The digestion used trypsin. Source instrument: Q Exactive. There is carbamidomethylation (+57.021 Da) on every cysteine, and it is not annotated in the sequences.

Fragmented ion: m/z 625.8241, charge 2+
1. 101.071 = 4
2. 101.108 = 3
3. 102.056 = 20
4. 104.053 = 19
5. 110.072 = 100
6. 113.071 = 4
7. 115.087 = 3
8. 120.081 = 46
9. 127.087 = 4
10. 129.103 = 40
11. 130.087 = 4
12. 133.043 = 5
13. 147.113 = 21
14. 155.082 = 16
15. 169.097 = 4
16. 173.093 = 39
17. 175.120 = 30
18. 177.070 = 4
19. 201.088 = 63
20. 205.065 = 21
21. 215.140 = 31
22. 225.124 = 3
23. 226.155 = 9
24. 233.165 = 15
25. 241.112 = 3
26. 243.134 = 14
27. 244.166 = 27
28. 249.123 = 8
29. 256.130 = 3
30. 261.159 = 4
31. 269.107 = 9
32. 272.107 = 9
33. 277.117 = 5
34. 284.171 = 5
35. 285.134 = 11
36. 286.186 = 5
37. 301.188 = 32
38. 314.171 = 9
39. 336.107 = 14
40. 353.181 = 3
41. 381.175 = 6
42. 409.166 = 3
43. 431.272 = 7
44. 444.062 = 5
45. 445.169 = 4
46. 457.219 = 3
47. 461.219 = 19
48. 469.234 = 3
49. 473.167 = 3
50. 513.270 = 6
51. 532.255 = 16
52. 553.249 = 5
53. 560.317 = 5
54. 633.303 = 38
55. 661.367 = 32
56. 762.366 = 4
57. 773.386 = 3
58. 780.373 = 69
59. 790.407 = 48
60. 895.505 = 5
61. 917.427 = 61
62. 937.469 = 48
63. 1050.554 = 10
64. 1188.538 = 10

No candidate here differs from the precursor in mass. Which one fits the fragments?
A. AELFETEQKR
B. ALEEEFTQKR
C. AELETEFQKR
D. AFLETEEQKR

A fits best.

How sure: firm
Identified fragments: 101.071: Q immonium, 101.108: K immonium, 102.056: E immonium, 120.081: F immonium, 173.093: a2, 175.120: y1, 201.088: b2, 286.186: y2-NH3, 314.171: b3, 431.272: y3, 469.234: y7^2, 560.317: y4, 661.367: y5, 773.386: y6-NH3, 790.407: y6, 937.469: y7, 1050.554: y8
Probable second peptide in the scan: M(+15.99)GMHFTACGPK [z=2] - 147.113: y1, 205.065: b2, 244.166: y2, 301.188: y3, 336.107: b3, 461.219: y4, 473.167: b4, 532.255: y5, 633.303: y6, 780.373: y7, 917.427: y8